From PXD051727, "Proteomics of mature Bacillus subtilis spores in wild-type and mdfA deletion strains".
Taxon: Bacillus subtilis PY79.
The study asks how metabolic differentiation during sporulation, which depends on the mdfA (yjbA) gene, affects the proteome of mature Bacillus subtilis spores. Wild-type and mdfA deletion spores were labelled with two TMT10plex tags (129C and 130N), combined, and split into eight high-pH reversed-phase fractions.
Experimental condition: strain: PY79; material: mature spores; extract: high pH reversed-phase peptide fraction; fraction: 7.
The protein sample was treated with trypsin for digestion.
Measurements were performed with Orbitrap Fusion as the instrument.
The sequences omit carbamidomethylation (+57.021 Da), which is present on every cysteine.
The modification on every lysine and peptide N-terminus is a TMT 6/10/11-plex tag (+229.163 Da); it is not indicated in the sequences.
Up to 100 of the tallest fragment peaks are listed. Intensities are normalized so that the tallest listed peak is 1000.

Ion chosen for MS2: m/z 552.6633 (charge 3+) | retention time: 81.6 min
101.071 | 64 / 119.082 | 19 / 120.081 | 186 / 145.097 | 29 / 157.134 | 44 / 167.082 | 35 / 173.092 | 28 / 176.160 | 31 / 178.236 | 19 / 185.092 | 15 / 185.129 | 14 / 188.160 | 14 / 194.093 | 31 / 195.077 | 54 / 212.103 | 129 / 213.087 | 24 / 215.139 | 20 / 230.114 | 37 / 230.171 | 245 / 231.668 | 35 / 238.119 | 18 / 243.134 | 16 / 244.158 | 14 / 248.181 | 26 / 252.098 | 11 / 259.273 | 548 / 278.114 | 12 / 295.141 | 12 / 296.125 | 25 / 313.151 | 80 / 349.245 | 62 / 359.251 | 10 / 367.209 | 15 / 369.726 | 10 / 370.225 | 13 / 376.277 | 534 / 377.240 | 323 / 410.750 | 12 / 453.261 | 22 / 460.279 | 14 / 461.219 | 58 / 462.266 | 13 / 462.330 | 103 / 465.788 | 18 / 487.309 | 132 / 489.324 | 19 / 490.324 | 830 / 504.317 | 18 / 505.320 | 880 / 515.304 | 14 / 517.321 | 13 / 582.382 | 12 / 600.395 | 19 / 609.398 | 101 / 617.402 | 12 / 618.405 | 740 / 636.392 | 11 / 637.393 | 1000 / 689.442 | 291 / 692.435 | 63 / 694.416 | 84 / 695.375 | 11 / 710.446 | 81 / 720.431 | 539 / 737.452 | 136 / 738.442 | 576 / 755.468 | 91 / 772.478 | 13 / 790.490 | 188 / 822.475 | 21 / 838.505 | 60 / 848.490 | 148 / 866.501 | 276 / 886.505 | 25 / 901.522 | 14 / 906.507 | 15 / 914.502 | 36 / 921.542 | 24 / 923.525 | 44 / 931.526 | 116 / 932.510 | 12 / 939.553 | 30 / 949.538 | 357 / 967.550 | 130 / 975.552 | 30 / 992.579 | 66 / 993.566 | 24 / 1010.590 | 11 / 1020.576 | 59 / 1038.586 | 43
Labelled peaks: 376.277 [y1 +K], 505.320 [y2 +E], 618.405 [y3 +L], 689.442 [y4 +A], 790.490 [y5 +T], 377.240 [b1 +F], 490.324 [b2 +I], 637.393 [b3 +F], 738.442 [b4 +T], 866.501 [b5 +Q], 967.550 [b6 +T], 1038.586 [b7 +A], 359.251 [y1-NH3], 487.309 [y2-H2O], 244.158 [y2-H2O++], 600.395 [y3-H2O], 772.478 [y5-H2O], 901.522 [y6-NH3], 720.431 [b4-H2O], 848.490 [b5-H2O], 949.538 [b6-H2O], 1020.576 [b7-H2O], 349.245 [a1], 462.330 [a2], 609.398 [a3], 710.446 [a4], 838.505 [a5], 939.553 [a6], 1010.590 [a7], 145.097 [int. TA-CO], 157.134 [int. AL-CO], 173.092 [int. TA], 185.129 [int. AL], 212.103 [int. TQ-H2O], 215.139 [int. LE-CO], 230.114 [int. TQ], 243.134 [int. LE], 101.071 [Q immonium], 120.081 [F immonium], 230.171 [tag ion]
Potential peptides:
#1 FIFTQTALEK (99%)
Modified residues: only the fixed ones
Molecular formula: C73[13C]8H128N14[15N]2O20
Precursor error: -1.2 ppm
Source protein: UDP-N-acetylmuramate--L-alanine ligase (murC, P40778)
Protein's organism: Bacillus subtilis
Neutral mass: 1654.968 Da
Order taken from the database: none